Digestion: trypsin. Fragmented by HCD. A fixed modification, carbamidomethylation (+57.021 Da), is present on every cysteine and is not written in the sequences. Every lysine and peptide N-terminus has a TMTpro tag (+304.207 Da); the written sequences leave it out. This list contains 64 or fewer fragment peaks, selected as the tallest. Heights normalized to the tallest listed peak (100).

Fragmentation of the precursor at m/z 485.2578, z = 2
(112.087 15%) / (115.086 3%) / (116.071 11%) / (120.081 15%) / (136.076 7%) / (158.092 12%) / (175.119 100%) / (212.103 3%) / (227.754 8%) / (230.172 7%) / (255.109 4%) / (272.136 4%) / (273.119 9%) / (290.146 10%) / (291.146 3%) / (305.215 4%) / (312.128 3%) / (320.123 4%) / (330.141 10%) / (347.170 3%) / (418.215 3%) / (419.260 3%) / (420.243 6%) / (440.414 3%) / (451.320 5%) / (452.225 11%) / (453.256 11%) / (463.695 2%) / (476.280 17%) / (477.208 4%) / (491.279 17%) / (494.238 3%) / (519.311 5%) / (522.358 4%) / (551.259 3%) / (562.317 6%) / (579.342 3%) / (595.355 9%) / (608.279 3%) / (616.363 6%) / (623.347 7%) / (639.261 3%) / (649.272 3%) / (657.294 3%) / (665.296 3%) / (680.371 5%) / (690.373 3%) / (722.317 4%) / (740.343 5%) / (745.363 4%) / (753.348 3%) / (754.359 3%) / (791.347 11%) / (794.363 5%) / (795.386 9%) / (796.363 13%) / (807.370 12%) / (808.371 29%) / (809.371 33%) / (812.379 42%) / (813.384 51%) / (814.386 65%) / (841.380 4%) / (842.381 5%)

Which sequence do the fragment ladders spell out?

The precursor ion (m/z 485.2578, charge 2+) has a neutral mass of 968.501 Da.

In the y series, reading runs from the C-terminus and begins at water plus a proton (19.018):
y1 175.119: +156.101 = R
y2 290.146: +115.027 = D
y3 347.170: +57.024 = G
y4 494.238: +147.068 = F
y5 551.259: +57.021 = G
y6 608.279: +57.020 = G
From the final y ion to the full peptide (MH+): 361.23 = G with the terminal +304.21

b series, reading in from the N-terminus, initial value a proton (1.007):
b ion 419.260: +418.253 = a gap consistent with N, or G + G, after taking off the terminal +304.21
b ion 476.280: +57.020 = G
b ion 623.347: +147.067 = F
b ion 680.371: +57.024 = G
b ion 795.386: +115.015 = D
From the final b ion to the whole peptide (MH+ minus water): 156.11 = R

The peptide assignment is GGGFGDR, for which the calculated mass is 968.500 Da.

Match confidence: confident, 99%
Assignments: R-NH3 immonium (112.087); F immonium (120.081); y1-NH3 (158.092); y1 (175.119); y2-H2O (272.136); y2-NH3 (273.119); y2 (290.146); intact tag (305.215); internal FGD (320.123); y3-NH3 (330.141); y3 (347.170); b2 (419.260); b3 (476.280); y4-NH3 (477.208); y4 (494.238); y5 (551.259); a4 (595.355); y6 (608.279); b4 (623.347); b5 (680.371); b6 (795.386)